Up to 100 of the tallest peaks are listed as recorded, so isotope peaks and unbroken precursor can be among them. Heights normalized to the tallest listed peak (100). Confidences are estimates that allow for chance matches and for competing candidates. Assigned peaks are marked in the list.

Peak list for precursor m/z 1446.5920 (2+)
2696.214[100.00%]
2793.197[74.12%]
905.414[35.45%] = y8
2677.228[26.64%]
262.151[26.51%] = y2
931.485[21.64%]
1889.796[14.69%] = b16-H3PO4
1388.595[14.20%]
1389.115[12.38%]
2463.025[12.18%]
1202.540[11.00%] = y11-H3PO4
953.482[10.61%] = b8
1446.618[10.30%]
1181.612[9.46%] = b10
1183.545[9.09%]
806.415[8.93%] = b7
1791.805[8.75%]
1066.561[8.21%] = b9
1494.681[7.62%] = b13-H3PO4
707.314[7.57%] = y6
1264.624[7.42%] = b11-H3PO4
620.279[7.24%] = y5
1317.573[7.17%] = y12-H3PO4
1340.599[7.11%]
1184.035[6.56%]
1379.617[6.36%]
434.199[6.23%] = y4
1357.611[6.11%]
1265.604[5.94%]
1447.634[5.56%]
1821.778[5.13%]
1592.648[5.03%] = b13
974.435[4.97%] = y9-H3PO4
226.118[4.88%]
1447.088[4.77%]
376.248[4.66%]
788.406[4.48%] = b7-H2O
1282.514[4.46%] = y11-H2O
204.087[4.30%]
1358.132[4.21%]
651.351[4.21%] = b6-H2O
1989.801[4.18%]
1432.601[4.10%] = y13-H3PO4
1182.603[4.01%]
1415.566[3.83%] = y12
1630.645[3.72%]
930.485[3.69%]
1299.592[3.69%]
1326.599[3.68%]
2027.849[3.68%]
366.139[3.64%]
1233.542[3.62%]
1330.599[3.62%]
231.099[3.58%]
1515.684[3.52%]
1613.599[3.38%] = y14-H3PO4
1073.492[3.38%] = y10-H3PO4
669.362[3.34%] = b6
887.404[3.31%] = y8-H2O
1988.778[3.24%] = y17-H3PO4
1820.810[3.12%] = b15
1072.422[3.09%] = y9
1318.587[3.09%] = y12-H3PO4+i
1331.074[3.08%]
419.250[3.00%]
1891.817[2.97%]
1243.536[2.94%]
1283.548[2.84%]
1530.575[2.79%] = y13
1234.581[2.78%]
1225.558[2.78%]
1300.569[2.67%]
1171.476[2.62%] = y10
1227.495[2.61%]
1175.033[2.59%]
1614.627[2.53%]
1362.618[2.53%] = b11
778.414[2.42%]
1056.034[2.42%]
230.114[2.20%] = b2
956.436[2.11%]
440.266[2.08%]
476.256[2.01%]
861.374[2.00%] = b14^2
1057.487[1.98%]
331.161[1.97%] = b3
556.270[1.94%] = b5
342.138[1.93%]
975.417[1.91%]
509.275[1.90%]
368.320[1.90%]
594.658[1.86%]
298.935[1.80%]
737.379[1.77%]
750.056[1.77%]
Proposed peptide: TQTPQLHFLDT(ph)DDEVS(ph)PTSWGDSR [99%]
Modified residues: phosphorylation on T11 and phosphorylation on S16 | Elemental formula: C117H176N32O50P2 | Monoisotopic mass: 2891.1688 Da | Precursor mass error: +0.2 ppm | Bonds covered: 18 of 23 | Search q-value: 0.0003 | Protein's organism: Homo sapiens | Order not shown by the fragments: T1-Q2, P4-Q5, P17-T18, G21-D22, S23-R24

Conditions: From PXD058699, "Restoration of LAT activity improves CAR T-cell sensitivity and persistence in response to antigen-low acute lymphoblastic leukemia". Sample: Homo sapiens. The protein sample was treated with trypsin for digestion. Data were collected on Q Exactive HF-X. Peaks come from MaxQuant's processed lists, in which most multiply charged fragments are given as 1+.